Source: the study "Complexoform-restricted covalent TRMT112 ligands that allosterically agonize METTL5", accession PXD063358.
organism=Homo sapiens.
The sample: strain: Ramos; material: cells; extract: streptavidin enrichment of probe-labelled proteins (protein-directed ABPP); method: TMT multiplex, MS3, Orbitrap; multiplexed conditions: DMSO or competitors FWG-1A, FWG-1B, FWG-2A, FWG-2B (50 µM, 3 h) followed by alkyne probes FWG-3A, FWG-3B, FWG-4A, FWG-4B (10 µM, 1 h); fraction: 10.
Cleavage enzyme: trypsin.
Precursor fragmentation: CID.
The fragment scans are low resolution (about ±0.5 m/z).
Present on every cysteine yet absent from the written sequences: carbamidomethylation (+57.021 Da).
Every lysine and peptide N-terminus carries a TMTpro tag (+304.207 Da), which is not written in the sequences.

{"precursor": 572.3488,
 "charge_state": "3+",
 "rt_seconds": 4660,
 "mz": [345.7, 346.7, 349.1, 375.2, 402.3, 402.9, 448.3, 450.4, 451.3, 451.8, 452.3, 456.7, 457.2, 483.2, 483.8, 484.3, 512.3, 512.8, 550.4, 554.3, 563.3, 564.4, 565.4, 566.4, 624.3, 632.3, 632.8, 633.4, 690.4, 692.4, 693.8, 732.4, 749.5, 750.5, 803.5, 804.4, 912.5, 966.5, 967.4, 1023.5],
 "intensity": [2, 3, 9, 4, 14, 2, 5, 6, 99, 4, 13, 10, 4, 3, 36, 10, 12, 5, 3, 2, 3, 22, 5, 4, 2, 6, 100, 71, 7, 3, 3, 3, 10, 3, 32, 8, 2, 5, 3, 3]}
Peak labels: y3++ = 346.7, y4++ = 375.2, b5++ = 402.3, y1+ = 451.3, y5++ = 456.7, b6++ = 483.8, b7++ = 512.3, y2+ = 564.4, y2+ isotope = 565.4, b9++ = 632.8, b4+ = 690.4, y3+ = 692.4, y4-NH3+ = 732.4, y4+ = 749.5, y4+ isotope = 750.5, b5+ = 803.5, b5+ isotope = 804.4, y5+ = 912.5, b6+ = 966.5, b6+ isotope = 967.4, b7+ = 1023.5
Peptide call: ASNLLYGQLK 0.99
PTMs: only the fixed ones
Formula: C66[13C]14H133N15[15N]4O21
Share of listed intensity explained: 71%
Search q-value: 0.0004
Protein match: DnaJ homolog subfamily C member 10 (DNAJC10, Q8IXB1)
Organism: Homo sapiens
Measured neutral mass: 1714.025 Da